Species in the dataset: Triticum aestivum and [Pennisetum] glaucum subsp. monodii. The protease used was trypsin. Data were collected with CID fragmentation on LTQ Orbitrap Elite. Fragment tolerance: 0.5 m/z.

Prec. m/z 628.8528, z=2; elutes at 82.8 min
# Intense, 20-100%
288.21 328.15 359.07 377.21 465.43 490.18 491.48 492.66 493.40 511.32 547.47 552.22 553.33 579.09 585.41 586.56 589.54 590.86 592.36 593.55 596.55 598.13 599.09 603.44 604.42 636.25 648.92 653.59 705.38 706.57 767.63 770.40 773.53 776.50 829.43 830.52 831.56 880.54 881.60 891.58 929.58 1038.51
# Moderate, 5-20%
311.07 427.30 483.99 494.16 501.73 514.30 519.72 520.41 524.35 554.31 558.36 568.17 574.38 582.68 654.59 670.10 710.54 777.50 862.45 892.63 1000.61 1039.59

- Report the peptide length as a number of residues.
  It contains 13 residues.

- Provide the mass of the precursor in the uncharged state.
  The m/z less the proton mass (1.00728), all multiplied by 2, is 1255.691 Da.

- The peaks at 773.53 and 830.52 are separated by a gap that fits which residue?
  Difference 56.99, in line with glycine (G) (residue mass 57.02).

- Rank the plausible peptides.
  NAAAVGGLLSDLR (99%)

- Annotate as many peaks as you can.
  y2 (288.21), b4 (328.15), y6++ (359.07), b5 (427.30), y9++ (465.43), y4 (490.18), y5-H2O (585.41), y5-H2O M+1 (586.56), y5 (603.44), y7 (773.53), y8 (830.52), y8 M+1 (831.56), y9 (929.58), y10 (1000.61)